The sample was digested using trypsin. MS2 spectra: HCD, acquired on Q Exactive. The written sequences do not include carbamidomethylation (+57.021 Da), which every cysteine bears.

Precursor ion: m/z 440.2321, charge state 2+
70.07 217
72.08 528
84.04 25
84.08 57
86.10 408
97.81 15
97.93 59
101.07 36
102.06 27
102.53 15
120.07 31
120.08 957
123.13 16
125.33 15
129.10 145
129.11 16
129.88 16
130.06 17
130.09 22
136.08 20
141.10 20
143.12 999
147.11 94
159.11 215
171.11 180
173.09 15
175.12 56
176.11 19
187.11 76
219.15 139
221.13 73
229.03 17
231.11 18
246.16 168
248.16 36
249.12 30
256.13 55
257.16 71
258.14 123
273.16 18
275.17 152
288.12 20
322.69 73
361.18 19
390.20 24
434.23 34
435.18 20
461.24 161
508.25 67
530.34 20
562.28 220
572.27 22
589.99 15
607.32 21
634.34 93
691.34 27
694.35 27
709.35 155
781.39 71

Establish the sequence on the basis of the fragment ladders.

The precursor at m/z 440.2321, charge 2+, has a neutral mass of 878.450 Da.

y ladder, read from the C-terminal end, beginning with water plus a proton (19.018):
y1 147.11: +128.09 = K
y2 275.17: +128.06 = Q
y3 390.20: +115.03 = D
y4 461.24: +71.04 = A
y5 562.28: +101.04 = T
y6 709.35: +147.07 = F
Remainder from the last y ion to MH+: 170.11 = perhaps A + V, or G + L/I (order unknown)

Partial sequence: {170.11}FTADQK.

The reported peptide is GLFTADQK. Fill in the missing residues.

170.11: GL, 170.106 by calculation
The whole peptide comes to 878.450 Da, against 878.450 measured.

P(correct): 0.99
Peak labels:
- 84.04: imm. Q-NH3
- 84.08: imm. K-NH3
- 86.10: imm. L/I
- 101.07: imm. Q
- 120.08: imm. F
- 129.10: y1-H2O
- 130.09: y1-NH3
- 143.12: a2
- 147.11: y1
- 171.11: b2
- 173.09: internal TA
- 221.13: internal FT-CO
- 231.11: internal FT-H2O
- 249.12: internal FT
- 257.16: y2-H2O
- 258.14: y2-NH3
- 275.17: y2
- 288.12: internal TAD
- 390.20: y3
- 435.18: internal FTAD
- 461.24: y4
- 562.28: y5
- 691.34: y6-H2O
- 709.35: y6